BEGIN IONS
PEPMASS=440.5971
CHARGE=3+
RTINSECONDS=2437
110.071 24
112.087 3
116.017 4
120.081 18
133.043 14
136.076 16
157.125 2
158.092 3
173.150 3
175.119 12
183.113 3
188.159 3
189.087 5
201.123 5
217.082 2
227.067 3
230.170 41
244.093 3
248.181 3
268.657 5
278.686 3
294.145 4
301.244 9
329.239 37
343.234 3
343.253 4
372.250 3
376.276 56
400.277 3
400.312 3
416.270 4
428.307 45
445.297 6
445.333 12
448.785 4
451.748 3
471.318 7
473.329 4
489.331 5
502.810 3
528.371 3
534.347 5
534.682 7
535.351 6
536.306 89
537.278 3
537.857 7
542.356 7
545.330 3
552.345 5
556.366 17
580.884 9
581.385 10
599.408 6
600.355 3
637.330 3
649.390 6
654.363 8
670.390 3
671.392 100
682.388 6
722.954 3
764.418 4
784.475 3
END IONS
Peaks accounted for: 376.276 = y1 | 536.306 = y2 | 268.657 = y2²⁺ | 649.390 = y3 | 764.418 = y4 | 329.239 = b1 | 428.307 = b2 | 556.366 = b3 | 671.392 = b4 | 784.475 = b5 | 654.363 = b4-NH3 | 301.244 = a1 | 400.312 = a2 | 528.371 = a3 | 244.093 = int QD | 133.043 = immonium C(cam) | 230.170 = tag ion
Candidate sequences:
1. (+229.16)-VVQDLC(+57.02)K(+229.16)	very high, 99%
Modified residues: a TMT 6/10/11-plex tag on the N-terminus, carbamidomethylation on C6 and a TMT 6/10/11-plex tag on K7
Calculated mass: 1318.7685 Da
Explained intensity: 63%
Backbone bonds with an ion: 6 of 6
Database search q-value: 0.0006
Organism: Mus musculus
Residues whose order the peaks leave open: none

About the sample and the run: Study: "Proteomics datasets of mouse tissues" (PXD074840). Organism(s): Mus musculus. Sample conditions: strain: C57BL/6N; sex: male and female mixed in TMT set. Proteolysis: trypsin. Peptides were fragmented with HCD and the spectra were recorded on Orbitrap Exploris 240.